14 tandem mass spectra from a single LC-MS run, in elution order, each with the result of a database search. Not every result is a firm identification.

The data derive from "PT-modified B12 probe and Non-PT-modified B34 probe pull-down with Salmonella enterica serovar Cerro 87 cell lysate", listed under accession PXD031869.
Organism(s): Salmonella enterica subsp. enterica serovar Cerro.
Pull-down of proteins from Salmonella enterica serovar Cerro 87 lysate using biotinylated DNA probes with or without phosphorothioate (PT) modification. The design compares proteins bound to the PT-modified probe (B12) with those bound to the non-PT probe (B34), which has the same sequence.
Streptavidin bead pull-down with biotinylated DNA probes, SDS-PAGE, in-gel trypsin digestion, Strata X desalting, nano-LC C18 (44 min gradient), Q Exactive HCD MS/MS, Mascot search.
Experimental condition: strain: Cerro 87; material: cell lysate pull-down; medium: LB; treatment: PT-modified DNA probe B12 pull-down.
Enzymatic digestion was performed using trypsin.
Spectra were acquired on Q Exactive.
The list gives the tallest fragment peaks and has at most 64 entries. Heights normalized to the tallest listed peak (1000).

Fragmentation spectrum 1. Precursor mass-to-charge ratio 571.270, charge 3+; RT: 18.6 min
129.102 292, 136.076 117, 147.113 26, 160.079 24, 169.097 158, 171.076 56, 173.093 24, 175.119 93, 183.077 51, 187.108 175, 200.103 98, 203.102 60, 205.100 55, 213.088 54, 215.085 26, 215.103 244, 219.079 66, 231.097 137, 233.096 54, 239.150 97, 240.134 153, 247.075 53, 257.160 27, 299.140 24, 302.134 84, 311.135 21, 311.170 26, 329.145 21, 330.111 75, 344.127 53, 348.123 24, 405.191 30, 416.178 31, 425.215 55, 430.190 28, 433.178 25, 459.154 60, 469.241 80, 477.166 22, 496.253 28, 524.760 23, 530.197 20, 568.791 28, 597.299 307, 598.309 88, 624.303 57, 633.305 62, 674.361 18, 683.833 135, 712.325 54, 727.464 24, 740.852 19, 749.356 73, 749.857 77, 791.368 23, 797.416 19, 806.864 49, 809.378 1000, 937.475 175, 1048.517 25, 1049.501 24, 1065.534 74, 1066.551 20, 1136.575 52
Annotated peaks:
y1: 175.119
y3: 425.215
y4: 496.253
y5: 597.299
y6: 712.325
y7: 809.378
y7 2+: 405.191
y8: 937.475
y8 2+: 469.241
y9: 1065.534
y10: 1136.575
y10 2+: 568.791
y11 2+: 633.305
y12 2+: 683.833
y13 2+: 749.356
y14 2+: 806.864
b2: 215.103
y7-H2O: 791.368
y9-NH3: 1048.517
y9-NH3 2+: 524.760
y11-H2O 2+: 624.303
y13-NH3 2+: 740.852
a2: 187.108
int TA: 173.093
int AQ: 200.103
int TE-CO: 203.102
int MT-CO: 205.100
int PD: 213.088
int MT-H2O: 215.085
int DM-CO: 219.079
int TE: 231.097
int MT: 233.096
int DM: 247.075
int QK: 257.160
int TEA: 302.134
int EAQ-H2O: 311.135
int EAQ: 329.145
int DMT-H2O: 330.111
int DMT: 348.123
int TEAQ: 430.190
int MTEA: 433.178
int DMTE: 477.166
imm(Y): 136.076
y13 2+ isotope: 749.857
Match: VDMTEAQKPDTASYR, probability 99%
Calculated monoisotopic mass: 1710.7883 Da
Matched intensity: 76%
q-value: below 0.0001

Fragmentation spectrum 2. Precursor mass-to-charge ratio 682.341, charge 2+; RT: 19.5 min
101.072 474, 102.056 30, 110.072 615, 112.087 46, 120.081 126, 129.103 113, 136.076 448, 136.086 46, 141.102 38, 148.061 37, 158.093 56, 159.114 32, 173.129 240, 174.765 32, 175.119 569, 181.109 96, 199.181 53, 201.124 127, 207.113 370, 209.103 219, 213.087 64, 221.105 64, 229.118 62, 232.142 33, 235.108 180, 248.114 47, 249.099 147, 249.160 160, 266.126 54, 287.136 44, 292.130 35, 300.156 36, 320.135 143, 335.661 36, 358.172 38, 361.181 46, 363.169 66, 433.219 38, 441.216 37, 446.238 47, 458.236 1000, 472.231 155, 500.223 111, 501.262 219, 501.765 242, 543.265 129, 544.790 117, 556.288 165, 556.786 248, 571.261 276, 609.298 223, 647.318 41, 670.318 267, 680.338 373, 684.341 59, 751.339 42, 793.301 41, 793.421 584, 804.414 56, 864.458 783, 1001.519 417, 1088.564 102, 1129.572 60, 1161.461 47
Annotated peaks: no ion series assigned
Match: unknown

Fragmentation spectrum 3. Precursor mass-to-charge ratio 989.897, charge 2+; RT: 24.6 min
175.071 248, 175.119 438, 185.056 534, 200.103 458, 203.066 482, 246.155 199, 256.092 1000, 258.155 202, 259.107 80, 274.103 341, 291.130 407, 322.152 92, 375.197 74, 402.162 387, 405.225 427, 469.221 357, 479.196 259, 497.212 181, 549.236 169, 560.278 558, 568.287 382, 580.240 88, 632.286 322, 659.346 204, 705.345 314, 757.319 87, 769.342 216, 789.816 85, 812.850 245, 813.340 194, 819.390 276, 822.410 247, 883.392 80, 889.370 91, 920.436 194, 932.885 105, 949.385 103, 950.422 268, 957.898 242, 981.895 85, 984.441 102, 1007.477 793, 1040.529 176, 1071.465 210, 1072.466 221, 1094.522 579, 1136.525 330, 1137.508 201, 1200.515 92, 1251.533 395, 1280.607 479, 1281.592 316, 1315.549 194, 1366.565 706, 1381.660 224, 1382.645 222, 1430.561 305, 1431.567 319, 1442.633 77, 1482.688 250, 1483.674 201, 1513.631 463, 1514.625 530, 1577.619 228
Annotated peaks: no ion series assigned
Match: unassigned

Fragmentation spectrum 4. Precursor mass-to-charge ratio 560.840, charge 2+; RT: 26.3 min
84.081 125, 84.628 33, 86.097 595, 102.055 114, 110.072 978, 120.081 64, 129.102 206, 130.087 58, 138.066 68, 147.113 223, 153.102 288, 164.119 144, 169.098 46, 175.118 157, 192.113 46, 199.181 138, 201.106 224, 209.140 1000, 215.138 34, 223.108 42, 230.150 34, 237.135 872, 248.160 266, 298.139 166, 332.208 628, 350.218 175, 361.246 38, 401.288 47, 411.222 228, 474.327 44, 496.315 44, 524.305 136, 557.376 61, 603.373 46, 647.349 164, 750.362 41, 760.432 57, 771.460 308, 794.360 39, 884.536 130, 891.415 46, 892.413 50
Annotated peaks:
y1: 147.113
y3: 361.246
y4: 474.327
b5: 647.349
b6: 760.432
y1-H2O: 129.102
y1-NH3: 130.087
imm(K-NH3): 84.081
imm(L/I): 86.097
imm(E): 102.055
imm(F): 120.081
Match: RIEFTLTLK, probability 20%; else RIEFTITLK, probability 20%
These differ only by I and L, which have the same mass.

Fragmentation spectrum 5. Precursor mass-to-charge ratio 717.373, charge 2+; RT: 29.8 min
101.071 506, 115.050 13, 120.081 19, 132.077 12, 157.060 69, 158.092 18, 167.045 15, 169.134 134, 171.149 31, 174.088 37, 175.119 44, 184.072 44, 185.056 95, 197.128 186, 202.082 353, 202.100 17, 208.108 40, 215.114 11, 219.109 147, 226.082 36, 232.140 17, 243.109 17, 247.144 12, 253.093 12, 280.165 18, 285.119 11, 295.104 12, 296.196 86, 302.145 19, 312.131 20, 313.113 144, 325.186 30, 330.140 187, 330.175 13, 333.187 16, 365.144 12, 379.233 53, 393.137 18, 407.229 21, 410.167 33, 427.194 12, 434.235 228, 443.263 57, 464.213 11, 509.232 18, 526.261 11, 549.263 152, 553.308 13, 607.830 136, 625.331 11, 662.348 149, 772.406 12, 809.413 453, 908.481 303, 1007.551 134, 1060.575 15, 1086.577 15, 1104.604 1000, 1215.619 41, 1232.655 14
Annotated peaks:
y1: 175.119
y2: 232.140
y3: 333.187
y4: 434.235
y5: 549.263
y6: 662.348
y7: 809.413
y8: 908.481
y9: 1007.551
y10: 1104.604
y11: 1232.655
b2: 202.082
b3: 330.140
b4: 427.194
b5: 526.261
b6: 625.331
b7: 772.406
y1-NH3: 158.092
y2-NH3: 215.114
y11-H2O 2+: 607.830
b2-H2O: 184.072
b2-NH3: 185.056
b3-H2O: 312.131
b3-NH3: 313.113
b4-NH3: 410.167
b5-NH3: 509.232
a2: 174.088
a3: 302.145
int PV-CO: 169.134
int PV: 197.128
int NQ: 243.109
int VF: 247.144
int PVV: 296.196
int QPV: 325.186
int PVVF: 443.263
imm(Q): 101.071
imm(F): 120.081
Match: SNQPVVFIDTTGR, probability 99%
Calculated monoisotopic mass: 1432.7310 Da
Matched intensity: 88%
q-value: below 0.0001

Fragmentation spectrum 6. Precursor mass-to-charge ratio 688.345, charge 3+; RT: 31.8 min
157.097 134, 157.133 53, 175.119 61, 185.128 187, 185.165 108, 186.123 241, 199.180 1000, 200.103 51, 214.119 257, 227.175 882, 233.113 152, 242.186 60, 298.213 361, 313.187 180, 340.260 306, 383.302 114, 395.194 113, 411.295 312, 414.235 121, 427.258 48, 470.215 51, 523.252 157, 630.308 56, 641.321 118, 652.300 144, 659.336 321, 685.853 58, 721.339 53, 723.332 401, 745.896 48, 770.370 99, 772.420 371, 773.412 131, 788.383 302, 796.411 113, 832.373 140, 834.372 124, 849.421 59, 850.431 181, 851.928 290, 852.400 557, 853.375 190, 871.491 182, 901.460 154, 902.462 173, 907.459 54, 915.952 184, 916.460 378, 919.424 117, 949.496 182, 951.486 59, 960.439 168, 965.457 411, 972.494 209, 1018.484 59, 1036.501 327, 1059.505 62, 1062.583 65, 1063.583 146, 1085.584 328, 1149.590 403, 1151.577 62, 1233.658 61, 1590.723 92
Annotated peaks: no ion series assigned
Match: no peptide assigned
Some peaks fit a peptide that may have been co-isolated: IILALEAEQM(ox)TK, charge 2, m/z 688.38; its peaks: b2 227.175, b3 340.260, y3 395.194, b4 411.295, y4 523.252, y5 652.300, y6 723.332, y8 965.457, y9 1036.501

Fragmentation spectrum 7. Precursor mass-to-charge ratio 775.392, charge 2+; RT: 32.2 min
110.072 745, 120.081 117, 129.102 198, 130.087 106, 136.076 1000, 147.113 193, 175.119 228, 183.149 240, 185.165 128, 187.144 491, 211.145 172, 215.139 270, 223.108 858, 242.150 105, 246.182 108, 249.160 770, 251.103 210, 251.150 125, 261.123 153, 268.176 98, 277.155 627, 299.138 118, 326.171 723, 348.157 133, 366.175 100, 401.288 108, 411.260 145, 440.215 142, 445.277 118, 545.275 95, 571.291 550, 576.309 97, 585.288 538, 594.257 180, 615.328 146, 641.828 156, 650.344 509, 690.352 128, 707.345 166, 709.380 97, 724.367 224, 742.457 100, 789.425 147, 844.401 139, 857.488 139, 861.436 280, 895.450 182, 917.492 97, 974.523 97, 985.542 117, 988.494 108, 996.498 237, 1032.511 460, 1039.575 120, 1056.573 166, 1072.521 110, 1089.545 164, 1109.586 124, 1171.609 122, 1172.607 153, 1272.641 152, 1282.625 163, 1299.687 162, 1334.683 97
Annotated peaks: no ion series assigned
Match: no reliable match

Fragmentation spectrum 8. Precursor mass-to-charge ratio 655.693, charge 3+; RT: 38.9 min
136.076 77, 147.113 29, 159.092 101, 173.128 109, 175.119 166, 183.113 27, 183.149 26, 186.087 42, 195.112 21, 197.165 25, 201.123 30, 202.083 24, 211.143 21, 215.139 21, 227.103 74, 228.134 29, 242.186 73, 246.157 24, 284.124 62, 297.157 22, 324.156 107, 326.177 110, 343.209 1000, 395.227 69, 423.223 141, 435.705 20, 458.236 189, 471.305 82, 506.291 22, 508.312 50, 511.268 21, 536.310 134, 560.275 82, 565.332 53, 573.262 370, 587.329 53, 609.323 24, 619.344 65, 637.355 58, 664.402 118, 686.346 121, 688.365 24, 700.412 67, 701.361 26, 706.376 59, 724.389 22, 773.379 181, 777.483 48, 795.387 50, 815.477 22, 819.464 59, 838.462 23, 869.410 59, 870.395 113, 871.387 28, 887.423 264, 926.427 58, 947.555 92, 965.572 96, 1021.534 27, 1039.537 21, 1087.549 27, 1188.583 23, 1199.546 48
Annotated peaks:
y1: 175.119
y2: 246.157
y3: 343.209
y4: 458.236
y5: 573.262
y6: 686.346
y7: 773.379
y8: 887.423
y11: 1188.583
b2: 242.186
b5: 565.332
b6: 664.402
b7: 777.483
b9: 965.572
y8-H2O: 869.410
y8-NH3: 870.395
y8-NH3 2+: 435.705
b9-H2O: 947.555
int SL-CO: 173.128
int SL-H2O: 183.113
int IP-CO: 183.149
int PP: 195.112
int SL: 201.123
int NS: 202.083
int IP: 211.143
int LT: 215.139
int PE: 227.103
int LN: 228.134
int DPA: 284.124
int PPE: 324.156
int PPEV: 423.223
int PPEVL: 536.310
int PPEVLT: 637.355
Match: KIPPEVLTSLNSIDDPAR, probability 99%
Calculated monoisotopic mass: 1964.0579 Da
Matched intensity: 73%
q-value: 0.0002

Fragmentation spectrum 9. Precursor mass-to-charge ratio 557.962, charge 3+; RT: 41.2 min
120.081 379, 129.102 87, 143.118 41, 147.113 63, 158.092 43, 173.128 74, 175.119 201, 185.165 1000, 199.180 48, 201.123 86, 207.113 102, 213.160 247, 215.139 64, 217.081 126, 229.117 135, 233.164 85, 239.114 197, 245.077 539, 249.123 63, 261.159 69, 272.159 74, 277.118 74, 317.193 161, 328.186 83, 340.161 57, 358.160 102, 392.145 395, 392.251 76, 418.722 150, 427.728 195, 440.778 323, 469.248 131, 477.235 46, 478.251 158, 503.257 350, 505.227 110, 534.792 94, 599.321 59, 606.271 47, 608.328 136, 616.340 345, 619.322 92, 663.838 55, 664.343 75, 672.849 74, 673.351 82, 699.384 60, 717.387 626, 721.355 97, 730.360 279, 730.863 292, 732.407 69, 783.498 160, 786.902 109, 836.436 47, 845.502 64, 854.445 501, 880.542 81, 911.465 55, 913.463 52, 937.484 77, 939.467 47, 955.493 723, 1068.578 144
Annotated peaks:
y1: 175.119
y3: 317.193
y5: 503.257
y6: 616.340
y8: 854.445
y8 2+: 427.728
y10: 1068.578
y10 2+: 534.792
y11 2+: 608.328
y12 2+: 672.849
y13 2+: 730.360
y14 2+: 786.902
b2: 213.160
b3: 328.186
b6: 717.387
b8: 955.493
b8 2+: 478.251
y1-NH3: 158.092
y8-H2O: 836.436
y8-H2O 2+: 418.722
y12-H2O 2+: 663.838
y13-H2O 2+: 721.355
b8-H2O: 937.484
a2: 185.165
int LD-CO: 201.123
int IT: 215.139
int DE-CO: 217.081
int LD: 229.117
int FI-CO: 233.164
int TH: 239.114
int DE: 245.077
int EF-CO: 249.123
int FI: 261.159
int TLG: 272.159
int EF: 277.118
int THT: 340.161
int LDE: 358.160
int DEF: 392.145
int LDEF: 505.227
imm(F): 120.081
y12-H2O 2+ isotope: 664.343
y12 2+ isotope: 673.351
y13 2+ isotope: 730.863
Match: VLDEFITHTLGEAAR, probability 99%
Calculated monoisotopic mass: 1670.8628 Da
Matched intensity: 83%
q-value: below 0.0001

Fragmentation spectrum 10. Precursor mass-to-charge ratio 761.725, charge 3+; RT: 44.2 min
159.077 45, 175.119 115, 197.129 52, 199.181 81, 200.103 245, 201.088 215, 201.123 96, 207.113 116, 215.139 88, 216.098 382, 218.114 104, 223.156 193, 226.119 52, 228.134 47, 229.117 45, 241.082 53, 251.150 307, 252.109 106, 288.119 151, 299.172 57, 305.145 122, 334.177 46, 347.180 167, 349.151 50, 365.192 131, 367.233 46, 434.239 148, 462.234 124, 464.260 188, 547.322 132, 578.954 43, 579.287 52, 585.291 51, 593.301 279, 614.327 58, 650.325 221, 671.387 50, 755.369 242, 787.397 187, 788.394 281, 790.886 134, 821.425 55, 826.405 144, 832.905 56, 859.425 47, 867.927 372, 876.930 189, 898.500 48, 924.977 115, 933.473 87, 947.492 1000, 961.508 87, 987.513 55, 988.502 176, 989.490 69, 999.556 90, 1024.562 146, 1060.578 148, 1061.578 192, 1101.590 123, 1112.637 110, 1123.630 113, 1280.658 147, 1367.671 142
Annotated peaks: no ion series assigned
Match: unidentified

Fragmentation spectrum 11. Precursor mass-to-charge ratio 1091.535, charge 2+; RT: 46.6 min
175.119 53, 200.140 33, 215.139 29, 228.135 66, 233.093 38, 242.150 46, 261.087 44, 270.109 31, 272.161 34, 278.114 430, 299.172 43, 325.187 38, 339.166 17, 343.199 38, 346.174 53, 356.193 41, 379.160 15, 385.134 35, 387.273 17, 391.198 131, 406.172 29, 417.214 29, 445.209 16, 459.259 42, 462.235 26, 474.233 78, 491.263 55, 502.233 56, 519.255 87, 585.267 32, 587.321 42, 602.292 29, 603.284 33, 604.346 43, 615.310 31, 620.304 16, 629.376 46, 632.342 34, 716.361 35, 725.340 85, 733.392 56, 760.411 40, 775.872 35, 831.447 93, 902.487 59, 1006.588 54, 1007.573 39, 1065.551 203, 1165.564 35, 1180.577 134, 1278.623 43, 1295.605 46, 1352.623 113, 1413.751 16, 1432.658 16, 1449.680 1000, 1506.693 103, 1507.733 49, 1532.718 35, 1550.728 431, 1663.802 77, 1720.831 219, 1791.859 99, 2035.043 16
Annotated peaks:
y1: 175.119
y3: 387.273
y5: 629.376
y6: 760.411
y7: 831.447
y8: 902.487
y9: 1065.551
y10: 1180.577
y11: 1295.605
y12: 1352.623
y13: 1449.680
y13 2+: 725.340
y14: 1550.728
y14 2+: 775.872
y15: 1663.802
y16: 1720.831
y17: 1791.859
b2: 278.114
b3: 391.198
b4: 462.235
b5: 519.255
b6: 632.342
b7: 733.392
y13-NH3: 1432.658
y14-H2O: 1532.718
b2-NH3: 261.087
b4-NH3: 445.209
b5-NH3: 502.233
b6-NH3: 615.310
b7-NH3: 716.361
a5: 491.263
a6: 604.346
int NI-CO: 200.140
int IT: 215.139
int NI: 228.135
int IAG: 242.150
int PGD: 270.109
int GIT: 272.161
int NIA: 299.172
int AGIT: 343.199
int NIAG: 356.193
int PGDD: 385.134
Match: YNIAGITPGDDYAAMNQVLR, probability 99%
Calculated monoisotopic mass: 2181.0525 Da
Matched intensity: 83%
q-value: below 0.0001

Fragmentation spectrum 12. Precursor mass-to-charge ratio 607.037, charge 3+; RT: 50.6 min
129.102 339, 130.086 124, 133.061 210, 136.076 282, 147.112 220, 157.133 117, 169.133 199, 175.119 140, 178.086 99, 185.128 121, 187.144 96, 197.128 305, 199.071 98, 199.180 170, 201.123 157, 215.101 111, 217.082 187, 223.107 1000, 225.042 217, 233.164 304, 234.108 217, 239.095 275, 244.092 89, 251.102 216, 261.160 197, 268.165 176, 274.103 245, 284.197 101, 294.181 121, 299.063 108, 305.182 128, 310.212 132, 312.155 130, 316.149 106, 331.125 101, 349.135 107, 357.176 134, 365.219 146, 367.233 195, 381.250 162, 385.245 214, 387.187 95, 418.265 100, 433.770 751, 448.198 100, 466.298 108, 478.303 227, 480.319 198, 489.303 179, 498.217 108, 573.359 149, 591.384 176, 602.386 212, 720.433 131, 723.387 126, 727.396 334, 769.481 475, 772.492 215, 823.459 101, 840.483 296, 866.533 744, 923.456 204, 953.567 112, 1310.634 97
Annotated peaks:
y1: 147.112
y5: 573.359
y7: 769.481
y7 2+: 385.245
y8: 866.533
y8 2+: 433.770
b6: 727.396
b7: 840.483
b8: 953.567
y1-H2O: 129.102
y1-NH3: 130.086
b4-H2O: 466.298
b7-NH3: 823.459
int PVA: 268.165
int VAL: 284.197
int PPV: 294.181
int EIN: 357.176
int PPVA: 365.219
int PVAL: 381.250
int PPVAL: 478.303
int PPVALL: 591.384
Match: IKEINELLPPVALLEK, probability 90%
Calculated monoisotopic mass: 1818.0866 Da
Matched intensity: 40%
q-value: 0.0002

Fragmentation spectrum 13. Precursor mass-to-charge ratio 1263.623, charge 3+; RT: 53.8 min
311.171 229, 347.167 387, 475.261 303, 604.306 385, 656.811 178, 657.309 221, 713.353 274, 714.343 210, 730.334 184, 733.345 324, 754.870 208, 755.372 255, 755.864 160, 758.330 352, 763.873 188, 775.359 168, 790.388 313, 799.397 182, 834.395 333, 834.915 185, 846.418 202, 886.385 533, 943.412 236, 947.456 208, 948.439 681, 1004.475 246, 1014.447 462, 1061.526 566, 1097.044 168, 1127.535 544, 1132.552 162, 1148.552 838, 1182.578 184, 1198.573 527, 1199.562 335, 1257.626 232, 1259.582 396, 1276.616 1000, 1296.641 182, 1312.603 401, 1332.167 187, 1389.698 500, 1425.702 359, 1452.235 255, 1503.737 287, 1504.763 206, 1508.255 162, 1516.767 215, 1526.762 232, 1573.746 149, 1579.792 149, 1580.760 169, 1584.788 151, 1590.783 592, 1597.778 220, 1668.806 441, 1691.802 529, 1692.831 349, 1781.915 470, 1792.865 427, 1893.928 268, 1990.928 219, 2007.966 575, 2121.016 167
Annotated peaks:
y3: 347.167
y4: 475.261
y5: 604.306
y6: 733.345
y7: 834.395
y8: 948.439
y9: 1061.526
y10: 1148.552
y11: 1276.616
y12: 1389.698
y13: 1503.737
y14: 1590.783
y15: 1691.802
y15 2+: 846.418
y16: 1792.865
y17: 1893.928
y17 2+: 947.456
y18: 2007.966
y18 2+: 1004.475
y19: 2121.016
y22 2+: 1182.578
y28 2+: 1452.235
y30 2+: 1584.788
b6: 758.330
b7: 886.385
b8: 943.412
b9: 1014.447
b10: 1127.535
b11: 1198.573
b12: 1312.603
b12 2+: 656.811
b13: 1425.702
b13 2+: 713.353
b14: 1526.762
b14 2+: 763.873
b15: 1597.778
b15 2+: 799.397
b16: 1668.806
b16 2+: 834.915
b17: 1781.915
y11-NH3: 1259.582
y14-NH3: 1573.746
y18-NH3: 1990.928
b14-H2O 2+: 754.870
b14-NH3 2+: 755.372
b15-H2O: 1579.792
b15-NH3: 1580.760
b15-H2O 2+: 790.388
a6: 730.334
precursor-H2O 3+: 1257.626
b12 2+ isotope: 657.309
Match: VEMFNHQGALANLTAAINTTTSNIQSLNTEEKDGR, probability 99%
Calculated monoisotopic mass: 3787.8435 Da
Matched intensity: 87%
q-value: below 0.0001

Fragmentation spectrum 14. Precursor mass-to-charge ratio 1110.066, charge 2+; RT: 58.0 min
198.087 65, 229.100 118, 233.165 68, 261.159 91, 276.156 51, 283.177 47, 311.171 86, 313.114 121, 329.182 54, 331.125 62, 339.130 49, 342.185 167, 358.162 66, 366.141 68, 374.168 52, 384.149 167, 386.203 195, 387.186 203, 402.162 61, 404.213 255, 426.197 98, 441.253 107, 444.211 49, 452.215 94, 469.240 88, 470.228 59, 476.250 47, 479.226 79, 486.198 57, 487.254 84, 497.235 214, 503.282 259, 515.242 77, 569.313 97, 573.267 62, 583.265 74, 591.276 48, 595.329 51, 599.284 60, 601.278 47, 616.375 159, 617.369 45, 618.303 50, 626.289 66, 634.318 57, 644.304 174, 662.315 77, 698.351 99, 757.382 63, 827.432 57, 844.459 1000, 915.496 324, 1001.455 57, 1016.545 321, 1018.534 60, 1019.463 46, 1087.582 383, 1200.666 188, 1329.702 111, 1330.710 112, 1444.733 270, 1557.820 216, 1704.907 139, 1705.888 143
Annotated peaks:
y2: 276.156
y3: 404.213
y4: 503.282
y7: 844.459
y8: 915.496
y9: 1016.545
y10: 1087.582
y11: 1200.666
y12: 1329.702
y13: 1444.733
y14: 1557.820
b5: 402.162
b6: 515.242
b7: 662.315
b10: 1019.463
y3-H2O: 386.203
y3-NH3: 387.186
y7-NH3: 827.432
b5-H2O: 384.149
b6-H2O: 497.235
b7-H2O: 644.304
b8-H2O: 757.382
b10-H2O: 1001.455
a5: 374.168
a6: 487.254
a7: 634.318
int PM: 229.100
int LF-CO: 233.165
int LF: 261.159
int GGTL: 329.182
int DGGT: 331.125
int PML: 342.185
int LDE: 358.162
int PMLV: 441.253
int PMLVQ: 569.313
int PMLVQE: 698.351
y12 isotope: 1330.710
Match: ADGGTLFLDELATAPMLVQEK, probability 99%
Calculated monoisotopic mass: 2218.1191 Da
Matched intensity: 75%
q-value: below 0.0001